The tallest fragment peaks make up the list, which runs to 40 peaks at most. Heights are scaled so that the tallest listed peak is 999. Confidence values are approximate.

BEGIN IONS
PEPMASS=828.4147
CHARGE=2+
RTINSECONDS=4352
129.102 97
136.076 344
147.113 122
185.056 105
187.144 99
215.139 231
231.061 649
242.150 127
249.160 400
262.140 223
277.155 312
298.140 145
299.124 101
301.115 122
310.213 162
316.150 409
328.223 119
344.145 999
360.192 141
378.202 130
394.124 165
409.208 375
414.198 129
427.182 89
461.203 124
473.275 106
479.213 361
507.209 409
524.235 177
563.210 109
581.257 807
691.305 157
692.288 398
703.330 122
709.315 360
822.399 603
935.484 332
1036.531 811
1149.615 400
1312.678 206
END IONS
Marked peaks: 129.10: y1-18; 136.08: imm Y; 147.11: y1; 187.14: internal-IT-28; 215.14: internal-IT; 231.06: b2; 242.15: internal-LQ; 249.16: internal-IY-28; 262.14: y2; 277.16: internal-IY; 301.12: internal-QGD; 310.21: internal-ITL-18; 316.15: a3; 328.22: internal-ITL; 344.15: b3; 360.19: internal-YIT-18; 378.20: internal-YIT; 409.21: y3; 414.20: internal-LQGD; 479.21: a4; 507.21: b4; 524.24: y4; 581.26: y5; 691.31: y6-18; 692.29: y6-17; 703.33: b6-18; 709.32: y6; 822.40: y7; 935.48: y8; 1036.53: y9; 1149.62: y10; 1312.68: y11
Likeliest peptide: N[Deamidated]DIYITLLQGDFDK (0.99)
Modifications: deamidation on N1
Theoretical neutral mass: 1654.8090 Da
Precursor mass error: +3.5 ppm
Explained intensity: 92%
Backbone bonds with an ion: 12 of 13
From protein: Dedicator of cytokinesis protein 2 (DOCK2, Q92608)
Protein positions: 424-437
Taxon: Homo sapiens
Observed mass: 1654.815 Da
Stretches of unproven order: N1-D2

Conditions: The biological source of the sample is Homo sapiens. Conditions of this sample: clinical group: histologically normal; time: adult; material: CD4+ T cells; extract: basic reversed-phase peptide fractionation; method: basic reversed-phase fractionation, LTQ Orbitrap Elite; fraction: 12. Proteolytic enzyme: trypsin. Fragmentation was done with HCD.